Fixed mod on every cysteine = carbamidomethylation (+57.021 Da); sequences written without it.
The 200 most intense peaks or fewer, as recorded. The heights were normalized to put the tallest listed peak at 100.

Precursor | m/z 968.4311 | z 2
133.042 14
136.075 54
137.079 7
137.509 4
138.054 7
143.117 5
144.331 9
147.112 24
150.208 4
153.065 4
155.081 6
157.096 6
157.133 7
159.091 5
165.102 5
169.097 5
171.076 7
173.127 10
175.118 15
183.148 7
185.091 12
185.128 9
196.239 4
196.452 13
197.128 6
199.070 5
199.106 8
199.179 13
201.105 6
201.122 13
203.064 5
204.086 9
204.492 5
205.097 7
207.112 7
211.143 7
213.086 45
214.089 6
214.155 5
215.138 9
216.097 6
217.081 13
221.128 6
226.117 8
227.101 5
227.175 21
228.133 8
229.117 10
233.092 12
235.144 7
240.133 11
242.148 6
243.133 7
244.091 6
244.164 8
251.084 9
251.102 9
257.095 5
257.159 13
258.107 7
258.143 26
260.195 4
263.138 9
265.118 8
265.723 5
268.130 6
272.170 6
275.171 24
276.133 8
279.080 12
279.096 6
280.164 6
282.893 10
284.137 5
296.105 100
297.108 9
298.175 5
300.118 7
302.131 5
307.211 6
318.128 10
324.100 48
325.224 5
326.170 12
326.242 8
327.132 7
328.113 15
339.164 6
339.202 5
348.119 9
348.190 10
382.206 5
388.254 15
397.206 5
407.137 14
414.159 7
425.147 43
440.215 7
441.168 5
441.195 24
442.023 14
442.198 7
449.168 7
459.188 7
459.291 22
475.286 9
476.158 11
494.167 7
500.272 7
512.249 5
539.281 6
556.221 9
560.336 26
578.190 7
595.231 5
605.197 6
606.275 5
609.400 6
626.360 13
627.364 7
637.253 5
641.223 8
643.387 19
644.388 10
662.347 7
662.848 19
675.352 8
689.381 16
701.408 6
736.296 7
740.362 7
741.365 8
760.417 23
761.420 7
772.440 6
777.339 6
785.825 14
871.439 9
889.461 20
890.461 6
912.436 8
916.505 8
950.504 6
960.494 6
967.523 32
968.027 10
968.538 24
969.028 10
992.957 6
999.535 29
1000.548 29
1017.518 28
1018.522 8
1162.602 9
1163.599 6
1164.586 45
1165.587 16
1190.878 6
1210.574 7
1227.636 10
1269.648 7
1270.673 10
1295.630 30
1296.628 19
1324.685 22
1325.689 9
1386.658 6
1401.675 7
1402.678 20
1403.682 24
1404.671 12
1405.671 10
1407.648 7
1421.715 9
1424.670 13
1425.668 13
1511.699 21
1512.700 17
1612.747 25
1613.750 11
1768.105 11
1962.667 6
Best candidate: CYTSEMFQEAETAIQK, confident
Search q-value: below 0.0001
Protein: AIG1-type G domain-containing protein (A0A671UBE0)
Peak labels:
- 133.042: a1
- 136.075: imm(Y)
- 137.079: imm(Y) isotope
- 147.112: y1
- 157.133: int. AI-CO
- 185.128: int. AI
- 199.070: int. SE-H2O
- 214.155: int. IQ-CO
- 217.081: int. SE
- 242.148: int. IQ
- 257.159: y2-H2O
- 258.107: int. QE
- 258.143: y2-NH3
- 265.118: int. YT
- 275.171: y2
- 276.133: int. FQ
- 296.105: a2
- 297.108: a2 isotope
- 300.118: int. TSE-H2O
- 302.131: int. AET
- 318.128: int. TSE
- 324.100: b2
- 348.119: int. SEM
- 388.254: y3
- 407.137: b3-H2O
- 425.147: b3
- 449.168: int. TSEM
- 459.291: y4
- 494.167: b4-H2O
- 560.336: y5
- 641.223: b5
- 689.381: y6
- 760.417: y7
- 761.420: y7 isotope
- 889.461: y8
- 890.461: y8 isotope
- 1017.518: y9
- 1018.522: y9 isotope
- 1164.586: y10
- 1165.587: y10 isotope
- 1295.630: y11
- 1296.628: y11 isotope
- 1407.648: y12-NH3
- 1424.670: y12
- 1425.668: y12 isotope
- 1511.699: y13
- 1512.700: y13 isotope
- 1612.747: y14
- 1613.750: y14 isotope

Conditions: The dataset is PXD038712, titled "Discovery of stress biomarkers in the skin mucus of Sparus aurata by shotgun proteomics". The sample was taken from Sparus aurata. Recorded for this sample: material: skin mucus; treatment: hypoxia. Cleaved with trypsin. Acquisition was done on Q Exactive.